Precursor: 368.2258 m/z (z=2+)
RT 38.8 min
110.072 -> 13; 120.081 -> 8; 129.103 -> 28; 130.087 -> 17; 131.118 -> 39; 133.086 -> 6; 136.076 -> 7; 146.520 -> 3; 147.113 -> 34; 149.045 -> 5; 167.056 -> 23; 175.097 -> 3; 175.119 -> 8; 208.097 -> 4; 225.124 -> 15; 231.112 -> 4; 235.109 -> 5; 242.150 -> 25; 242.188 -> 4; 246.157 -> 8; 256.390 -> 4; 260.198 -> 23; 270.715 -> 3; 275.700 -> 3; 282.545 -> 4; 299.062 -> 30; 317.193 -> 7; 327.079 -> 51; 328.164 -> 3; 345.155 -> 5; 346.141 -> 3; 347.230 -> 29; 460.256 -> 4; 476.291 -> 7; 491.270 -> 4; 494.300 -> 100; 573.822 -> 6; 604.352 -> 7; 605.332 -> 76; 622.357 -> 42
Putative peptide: LQFSLK
ID confidence: high
Alternative assignments: IQFSLK - very low
These differ only by I and L, which have the same mass.
Molecular formula: C35H58N8O9
Explained intensity: 63%
Bonds covered: 5 of 5
Precursor neutral mass: 734.437 Da
Order not shown by the fragments: none
Ion assignments under the best match: 494.300 [y4]; 605.332 [y5-NH3]; 622.357 [y5]; 147.113 [y1]; 347.230 [y3]; 129.103 [y1-H2O]; 242.150 [b2]; 260.198 [y2]; 130.087 [y1-NH3]; 225.124 [b2-NH3]; 120.081 [F immonium]; 604.352 [y5-H2O]; 476.291 [y4-H2O]; 235.109 [internal-FS]; 242.188 [y2-H2O]

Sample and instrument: Taxonomy: Homo sapiens. The sample was digested using trypsin. Fragmentation was carried out by HCD.